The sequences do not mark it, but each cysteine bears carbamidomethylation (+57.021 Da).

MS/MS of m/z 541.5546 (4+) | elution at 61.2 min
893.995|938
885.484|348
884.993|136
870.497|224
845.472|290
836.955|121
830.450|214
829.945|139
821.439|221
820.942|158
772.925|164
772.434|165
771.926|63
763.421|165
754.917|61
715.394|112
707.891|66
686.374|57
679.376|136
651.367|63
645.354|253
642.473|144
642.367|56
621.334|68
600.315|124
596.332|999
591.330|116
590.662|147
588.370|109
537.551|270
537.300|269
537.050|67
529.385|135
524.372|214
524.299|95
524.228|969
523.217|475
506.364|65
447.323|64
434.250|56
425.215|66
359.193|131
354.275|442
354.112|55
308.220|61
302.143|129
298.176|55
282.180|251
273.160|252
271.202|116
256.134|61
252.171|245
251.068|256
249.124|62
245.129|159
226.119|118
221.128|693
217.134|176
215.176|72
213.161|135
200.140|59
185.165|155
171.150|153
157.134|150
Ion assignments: y11^3+ (434.250); parent-H2O^4+ (537.050); parent-NH3^4+ (537.300); parent-NH3^4+ iso1 (537.551); y5 (588.370); y15^3+ (596.332); b5 (621.334); y11-NH3^2+ (642.367); y16^3+ (645.354); y6-NH3 (686.374); y12^2+ (715.394); y13-NH3^2+ (763.421); y13^2+ (771.926); y14-NH3^2+ (836.955); y14^2+ (845.472); y15-H2O^2+ (884.993); y15-NH3^2+ (885.484); y15^2+ (893.995)
Interpretation: KTFPFLEGLRDRDLITNK, 90%
Mods: none | Molecular formula: C98H159N27O28 | Calculated mass: 2162.1848 Da | Share of listed intensity explained: 35% | Protein match: Nuclear autoantigen Sp-100 (SP100, P23497) | Species: Homo sapiens

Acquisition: Sample source (organism): Homo sapiens. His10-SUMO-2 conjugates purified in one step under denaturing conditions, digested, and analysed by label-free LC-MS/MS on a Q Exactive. Recorded for this sample: strain: U2OS; treatment: untreated; time: 0 h; extract: His10-SUMO-2 conjugate purification (denaturing). Protease: trypsin. The technique used to fragment the peptides was HCD.